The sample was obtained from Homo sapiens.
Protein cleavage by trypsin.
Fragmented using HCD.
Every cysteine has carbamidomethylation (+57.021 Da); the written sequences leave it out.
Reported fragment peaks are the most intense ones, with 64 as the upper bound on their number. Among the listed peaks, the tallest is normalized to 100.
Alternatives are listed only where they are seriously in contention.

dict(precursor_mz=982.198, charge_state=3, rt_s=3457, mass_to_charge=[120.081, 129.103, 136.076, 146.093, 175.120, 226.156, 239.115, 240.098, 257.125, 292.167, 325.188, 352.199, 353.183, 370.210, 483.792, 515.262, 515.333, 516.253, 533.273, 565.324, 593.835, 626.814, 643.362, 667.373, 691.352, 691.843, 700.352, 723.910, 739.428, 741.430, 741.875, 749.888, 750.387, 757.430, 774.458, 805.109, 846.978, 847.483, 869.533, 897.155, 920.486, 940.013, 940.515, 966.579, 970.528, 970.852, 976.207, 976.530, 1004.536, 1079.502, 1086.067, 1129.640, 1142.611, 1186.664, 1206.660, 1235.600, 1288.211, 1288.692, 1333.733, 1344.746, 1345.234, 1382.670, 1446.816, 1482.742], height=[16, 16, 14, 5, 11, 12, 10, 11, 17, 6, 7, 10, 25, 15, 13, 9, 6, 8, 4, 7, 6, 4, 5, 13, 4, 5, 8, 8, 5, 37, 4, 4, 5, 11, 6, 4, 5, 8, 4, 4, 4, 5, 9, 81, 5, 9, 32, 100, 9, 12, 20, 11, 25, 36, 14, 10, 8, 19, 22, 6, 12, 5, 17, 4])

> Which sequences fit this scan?
QQLYKLYEADFVLFGYPKPENLLR
Estimated confidence: 0.99
Not ruled out: none found

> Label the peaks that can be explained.
175.120: y(1) | 515.333: y(4) | 741.430: y(6) | 869.533: y(7) | 966.579: y(8) | 483.792: y(8)^2 | 1129.640: y(9) | 565.324: y(9)^2 | 1186.664: y(10) | 593.835: y(10)^2 | 1333.733: y(11) | 667.373: y(11)^2 | 1446.816: y(12) | 723.910: y(12)^2 | 846.978: y(14)^2 | 940.013: y(16)^2 | 1004.536: y(17)^2 | 1086.067: y(18)^2 | 1142.611: y(19)^2 | 1206.660: y(20)^2 | 257.125: b(2) | 370.210: b(3) | 533.273: b(4) | 774.458: b(6) | 626.814: b(10)^2 | 700.352: b(11)^2 | 749.888: b(12)^2 | 239.115: b(2)-H2O | 240.098: b(2)-NH3 | 352.199: b(3)-H2O | 353.183: b(3)-NH3 | 515.262: b(4)-H2O | 516.253: b(4)-NH3 | 643.362: b(5)-H2O | 757.430: b(6)-NH3 | 920.486: b(7)-NH3 | 1235.600: b(10)-NH3 | 1382.670: b(11)-NH3 | 691.352: b(11)-H2O^2 | 691.843: b(11)-NH3^2 | 976.530: p-NH3^3 | 226.156: internal PK | 292.167: internal YK | 120.081: imm(F) | 136.076: imm(Y) | 750.387: b(12)^2 M+1 | 847.483: y(14)^2 M+1 | 940.515: y(16)^2 M+1

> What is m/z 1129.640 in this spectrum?
It is y(9) at m/z 1129.640: the last 9 residues (YPKPENLLR), charge 1+.

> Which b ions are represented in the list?
b2, b3, b4, b6, b10, b11 and b12.